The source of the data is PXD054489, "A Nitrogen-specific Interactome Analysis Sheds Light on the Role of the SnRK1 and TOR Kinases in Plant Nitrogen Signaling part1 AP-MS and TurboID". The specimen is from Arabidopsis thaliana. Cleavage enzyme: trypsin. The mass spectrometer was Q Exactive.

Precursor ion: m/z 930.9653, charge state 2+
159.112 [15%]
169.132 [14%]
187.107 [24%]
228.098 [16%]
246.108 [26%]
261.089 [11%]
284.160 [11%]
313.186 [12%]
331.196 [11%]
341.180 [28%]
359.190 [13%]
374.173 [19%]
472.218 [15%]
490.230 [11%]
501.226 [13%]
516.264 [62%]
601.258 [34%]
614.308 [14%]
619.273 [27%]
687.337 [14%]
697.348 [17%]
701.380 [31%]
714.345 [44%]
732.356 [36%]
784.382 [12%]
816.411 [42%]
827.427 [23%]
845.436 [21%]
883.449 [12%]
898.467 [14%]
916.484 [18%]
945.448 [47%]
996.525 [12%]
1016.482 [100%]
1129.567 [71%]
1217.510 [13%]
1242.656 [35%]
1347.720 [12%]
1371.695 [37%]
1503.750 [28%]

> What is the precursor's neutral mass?
First m/z − 1.00728, then × 2: 1859.916 Da.

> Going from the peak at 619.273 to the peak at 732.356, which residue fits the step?
The residue mass of leucine or isoleucine (L/I) is 113.084, which matches the gap of 113.083.

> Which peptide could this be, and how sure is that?
SGTIMELLAEDGKPVSVD (0.99)

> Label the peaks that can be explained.
516.264 is y5, 701.380 is y7, 816.411 is y8, 945.448 is y9, 1016.482 is y10, 1129.567 is y11, 1242.656 is y12, 1371.695 is y13, 246.108 is b3, 359.190 is b4, 490.230 is b5, 619.273 is b6, 732.356 is b7, 845.436 is b8, 916.484 is b9, 228.098 is b3-H2O, 341.180 is b4-H2O, 472.218 is b5-H2O, 601.258 is b6-H2O, 714.345 is b7-H2O, 827.427 is b8-H2O, 898.467 is b9-H2O, 331.196 is a4, 159.112 is internal VS-CO, 187.107 is internal VS, 261.089 is internal ME, 284.160 is internal PVS, 374.173 is internal IME